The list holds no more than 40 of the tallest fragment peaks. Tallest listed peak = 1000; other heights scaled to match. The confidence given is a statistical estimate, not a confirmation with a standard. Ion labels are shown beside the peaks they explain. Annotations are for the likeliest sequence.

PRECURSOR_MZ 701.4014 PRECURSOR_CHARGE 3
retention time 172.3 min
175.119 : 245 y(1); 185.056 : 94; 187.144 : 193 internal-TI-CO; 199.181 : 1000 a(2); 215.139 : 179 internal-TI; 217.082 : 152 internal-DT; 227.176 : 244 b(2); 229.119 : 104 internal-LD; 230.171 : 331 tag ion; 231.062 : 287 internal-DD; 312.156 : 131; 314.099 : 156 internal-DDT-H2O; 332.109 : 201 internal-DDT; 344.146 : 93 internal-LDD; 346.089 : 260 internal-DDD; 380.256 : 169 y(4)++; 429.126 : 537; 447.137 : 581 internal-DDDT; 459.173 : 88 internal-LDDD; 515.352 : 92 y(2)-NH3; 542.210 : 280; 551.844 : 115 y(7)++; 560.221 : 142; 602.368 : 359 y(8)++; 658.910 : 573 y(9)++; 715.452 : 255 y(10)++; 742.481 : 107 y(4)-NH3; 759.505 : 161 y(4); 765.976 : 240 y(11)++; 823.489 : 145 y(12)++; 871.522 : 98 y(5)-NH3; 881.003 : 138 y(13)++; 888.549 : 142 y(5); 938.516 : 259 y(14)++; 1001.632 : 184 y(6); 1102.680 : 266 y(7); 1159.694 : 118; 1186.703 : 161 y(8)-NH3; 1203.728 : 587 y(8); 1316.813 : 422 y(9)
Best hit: ILDDDTIITTLENLK(tmt)R
Estimated probability: 99%
Modified residues: a TMT 6/10/11-plex tag on K15; Mass error: -0.5 ppm; Intensity explained: 87%; Source protein: Cytoplasmic dynein 1 heavy chain 1 (DYNC1H1, Q14204); Protein's organism: Homo sapiens; Measured neutral mass: 2101.182 Da; Order not fixed by the main ion series: N13-K15

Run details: Source species: Homo sapiens. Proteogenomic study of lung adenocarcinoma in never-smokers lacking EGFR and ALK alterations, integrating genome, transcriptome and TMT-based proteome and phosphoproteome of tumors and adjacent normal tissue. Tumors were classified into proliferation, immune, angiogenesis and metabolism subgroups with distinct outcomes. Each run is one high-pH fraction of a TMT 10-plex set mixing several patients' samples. Conditions of this sample: material: lung tissue; clinical group: never-smoker lung adenocarcinoma without EGFR or ALK alteration; extract: tryptic peptides, high-pH reversed-phase fraction, global proteome; fraction: 1. enzyme=trypsin. The fragmentation method was HCD, and the measurements were made on Q Exactive.